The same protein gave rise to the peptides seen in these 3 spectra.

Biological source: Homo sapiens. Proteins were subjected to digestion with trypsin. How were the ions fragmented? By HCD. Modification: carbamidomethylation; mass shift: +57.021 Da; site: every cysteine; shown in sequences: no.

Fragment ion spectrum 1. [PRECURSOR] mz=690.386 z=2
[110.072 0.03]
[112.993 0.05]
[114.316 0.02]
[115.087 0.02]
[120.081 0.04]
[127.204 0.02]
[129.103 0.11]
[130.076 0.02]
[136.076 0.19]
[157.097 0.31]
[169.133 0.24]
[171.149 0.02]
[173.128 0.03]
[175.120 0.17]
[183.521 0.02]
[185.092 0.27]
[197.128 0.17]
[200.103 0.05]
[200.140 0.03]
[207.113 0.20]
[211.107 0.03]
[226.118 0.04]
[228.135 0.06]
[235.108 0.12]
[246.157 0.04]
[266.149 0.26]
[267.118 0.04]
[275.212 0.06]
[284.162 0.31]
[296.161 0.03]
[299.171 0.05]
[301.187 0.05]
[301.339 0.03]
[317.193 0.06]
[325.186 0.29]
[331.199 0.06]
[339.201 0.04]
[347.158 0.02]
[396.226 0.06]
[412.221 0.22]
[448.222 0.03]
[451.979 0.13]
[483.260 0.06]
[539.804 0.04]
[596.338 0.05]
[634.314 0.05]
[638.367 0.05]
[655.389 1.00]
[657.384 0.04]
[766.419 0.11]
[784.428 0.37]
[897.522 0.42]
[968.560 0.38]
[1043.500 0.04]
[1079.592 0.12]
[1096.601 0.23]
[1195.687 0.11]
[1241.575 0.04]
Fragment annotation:
157.097  a2
169.133  internal PV-CO
175.120  y1
185.092  b2
197.128  internal PV
200.103  internal QA
200.140  internal VQ-CO
228.135  internal VQ
246.157  y2
266.149  b3-H2O
284.162  b3
299.171  internal VQA
317.193  y3
325.186  internal PVQ
339.201  internal PLQ
396.226  internal PVQA
412.221  b4
483.260  b5
596.338  b6
638.367  y6-NH3
655.389  y6
784.428  y7
897.522  y8
968.560  y9
1079.592  y10-NH3
1096.601  y10
1195.687  y11
Best hit: SPVQALQ[Deamidated]PLQAAR (near certain, 99%)

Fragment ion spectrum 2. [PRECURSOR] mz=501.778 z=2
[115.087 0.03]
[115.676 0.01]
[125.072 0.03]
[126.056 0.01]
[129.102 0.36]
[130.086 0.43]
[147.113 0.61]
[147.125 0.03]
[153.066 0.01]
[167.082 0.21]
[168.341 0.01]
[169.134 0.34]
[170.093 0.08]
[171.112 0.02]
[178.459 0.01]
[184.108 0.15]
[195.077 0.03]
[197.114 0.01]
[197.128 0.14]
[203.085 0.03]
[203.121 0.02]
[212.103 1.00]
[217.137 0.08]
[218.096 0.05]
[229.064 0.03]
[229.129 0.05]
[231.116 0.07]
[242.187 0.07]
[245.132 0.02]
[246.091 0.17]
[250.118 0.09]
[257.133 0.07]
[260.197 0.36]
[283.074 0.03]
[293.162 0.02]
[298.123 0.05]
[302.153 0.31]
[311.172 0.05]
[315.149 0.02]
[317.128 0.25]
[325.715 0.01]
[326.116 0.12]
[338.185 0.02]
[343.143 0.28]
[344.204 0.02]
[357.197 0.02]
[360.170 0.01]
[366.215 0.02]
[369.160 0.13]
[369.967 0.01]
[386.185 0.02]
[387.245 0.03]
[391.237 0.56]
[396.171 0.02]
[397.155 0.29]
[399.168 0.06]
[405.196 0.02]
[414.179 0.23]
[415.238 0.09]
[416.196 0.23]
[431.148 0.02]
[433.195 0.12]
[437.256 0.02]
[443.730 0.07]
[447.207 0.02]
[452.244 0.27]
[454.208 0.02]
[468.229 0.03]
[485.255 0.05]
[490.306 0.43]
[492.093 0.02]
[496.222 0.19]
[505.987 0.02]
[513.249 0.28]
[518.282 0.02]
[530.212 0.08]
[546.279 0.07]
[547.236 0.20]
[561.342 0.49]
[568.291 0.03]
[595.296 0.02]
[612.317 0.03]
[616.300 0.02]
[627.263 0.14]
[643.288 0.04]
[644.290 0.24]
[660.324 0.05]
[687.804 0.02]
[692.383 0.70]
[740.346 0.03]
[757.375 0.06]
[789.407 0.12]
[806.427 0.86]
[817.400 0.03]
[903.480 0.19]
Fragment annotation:
129.102  y1-H2O
130.086  y1-NH3
147.113  y1
169.134  a2
171.112  internal AV
184.108  internal PN-CO
197.128  b2
203.085  internal MA
203.121  internal VM-CO
212.103  internal PN
217.137  internal MI-CO
218.096  internal NM-CO
231.116  internal VM
242.187  y2-H2O
245.132  internal MI
246.091  internal NM
260.197  y2
293.162  b3-H2O
302.153  internal MAV
311.172  b3
317.128  internal NMA
338.185  y6-NH3^2
343.143  internal PNM
391.237  y3
414.179  internal PNMA
415.238  internal AVMI
416.196  internal NMAV
433.195  internal MAVM
443.730  y8-NH3^2
452.244  y8^2
485.255  a5
490.306  y4
496.222  b5-NH3
513.249  b5
561.342  y5
595.296  b6-NH3
612.317  b6
644.290  internal PNMAVM
692.383  y6
789.407  y7-NH3
806.427  y7
903.480  y8
Best hit: VPNMAVMIK (near certain, 99%)

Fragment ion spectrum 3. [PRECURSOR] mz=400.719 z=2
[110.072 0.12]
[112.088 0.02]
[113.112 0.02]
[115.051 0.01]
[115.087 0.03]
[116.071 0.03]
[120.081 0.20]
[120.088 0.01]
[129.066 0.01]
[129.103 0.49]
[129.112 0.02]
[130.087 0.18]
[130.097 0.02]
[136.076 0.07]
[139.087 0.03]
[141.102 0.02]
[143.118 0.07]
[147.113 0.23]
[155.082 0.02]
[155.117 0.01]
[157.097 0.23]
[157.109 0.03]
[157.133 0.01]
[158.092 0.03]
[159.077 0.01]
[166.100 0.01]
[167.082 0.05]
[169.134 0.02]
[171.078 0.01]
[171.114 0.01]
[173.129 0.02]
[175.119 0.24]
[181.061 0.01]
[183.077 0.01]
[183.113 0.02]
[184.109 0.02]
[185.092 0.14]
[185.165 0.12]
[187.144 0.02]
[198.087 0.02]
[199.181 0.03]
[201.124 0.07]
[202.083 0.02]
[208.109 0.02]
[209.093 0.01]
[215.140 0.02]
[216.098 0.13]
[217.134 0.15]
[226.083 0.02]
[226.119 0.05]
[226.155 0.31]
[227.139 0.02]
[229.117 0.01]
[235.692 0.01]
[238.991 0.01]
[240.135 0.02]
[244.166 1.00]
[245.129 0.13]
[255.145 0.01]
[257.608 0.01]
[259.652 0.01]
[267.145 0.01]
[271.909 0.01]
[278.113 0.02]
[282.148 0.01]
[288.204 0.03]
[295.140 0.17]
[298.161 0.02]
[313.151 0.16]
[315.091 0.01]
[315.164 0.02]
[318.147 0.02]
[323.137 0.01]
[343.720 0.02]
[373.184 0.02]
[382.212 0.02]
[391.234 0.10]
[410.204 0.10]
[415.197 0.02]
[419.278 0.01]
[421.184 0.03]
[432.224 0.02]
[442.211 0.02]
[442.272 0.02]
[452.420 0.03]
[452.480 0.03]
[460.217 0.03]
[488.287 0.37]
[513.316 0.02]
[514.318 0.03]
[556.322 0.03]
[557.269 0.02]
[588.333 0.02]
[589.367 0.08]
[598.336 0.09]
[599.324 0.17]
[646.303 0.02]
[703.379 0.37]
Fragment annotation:
120.081  imm. F
129.103  y1-H2O
130.087  y1-NH3
147.113  y1
157.097  a2
167.082  b2-H2O
185.092  b2
198.087  internal SQ-H2O
216.098  internal SQ
217.134  internal PF-CO
226.119  internal QP
226.155  y2-H2O
227.139  y2-NH3
244.166  y2
245.129  internal PF
295.140  b3-H2O
313.151  b3
382.212  a4
391.234  y3
410.204  b4
460.217  internal SQPF
488.287  y4
557.269  b5
599.324  y5-NH3
703.379  y6
Best hit: PSQPFPK (near certain, 99%)

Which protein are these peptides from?
Homologous recombination OB-fold protein (HROB, Q8N3J3).

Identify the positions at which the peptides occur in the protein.
SPVQALQPLQAAR (273-285), VPNMAVMIK (495-503), PSQPFPK (585-591).

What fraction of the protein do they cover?
29/647 residues (4%).